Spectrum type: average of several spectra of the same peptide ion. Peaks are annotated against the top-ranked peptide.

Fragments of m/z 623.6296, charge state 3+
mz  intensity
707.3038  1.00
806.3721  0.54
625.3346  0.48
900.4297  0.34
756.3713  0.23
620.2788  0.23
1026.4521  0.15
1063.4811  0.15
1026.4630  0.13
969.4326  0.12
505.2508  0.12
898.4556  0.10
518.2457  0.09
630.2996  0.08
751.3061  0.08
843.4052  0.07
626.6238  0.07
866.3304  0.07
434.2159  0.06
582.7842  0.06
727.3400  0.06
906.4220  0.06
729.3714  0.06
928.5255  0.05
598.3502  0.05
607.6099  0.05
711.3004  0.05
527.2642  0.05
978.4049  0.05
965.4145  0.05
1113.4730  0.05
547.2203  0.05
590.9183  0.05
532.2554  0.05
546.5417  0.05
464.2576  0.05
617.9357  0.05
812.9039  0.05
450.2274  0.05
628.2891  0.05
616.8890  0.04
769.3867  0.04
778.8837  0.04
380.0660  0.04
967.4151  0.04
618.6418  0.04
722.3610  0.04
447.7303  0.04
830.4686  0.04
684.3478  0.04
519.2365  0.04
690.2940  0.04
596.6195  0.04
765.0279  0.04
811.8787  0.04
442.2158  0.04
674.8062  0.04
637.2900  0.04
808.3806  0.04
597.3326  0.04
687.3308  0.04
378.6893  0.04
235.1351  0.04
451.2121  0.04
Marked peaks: [(378.69, "b(8)^2"), (434.22, "y(3)"), (505.25, "y(4)"), (532.26, "b(11)^2"), (597.33, "a(7)"), (617.94, "precursor-17^3"), (620.28, "y(5)"), (625.33, "b(7)"), (690.29, "y(6)-17"), (707.30, "y(6)"), (756.37, "b(8)"), (806.37, "y(7)"), (843.41, "b(9)"), (900.43, "b(10)"), (906.42, "y(17)^2"), (969.43, "y(8)"), (1026.46, "y(9)"), (1063.48, "b(11)"), (1113.47, "y(10)")]
Best hit: GRPASGVMSGYVSDAVC[Carbamidomethyl]R
Confidence: very high
Calculated monoisotopic mass: 1867.8669 Da
Explained intensity: 61%
Bond coverage: 10 of 17

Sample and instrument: organism=Zea mays. Fragmentation used: CID.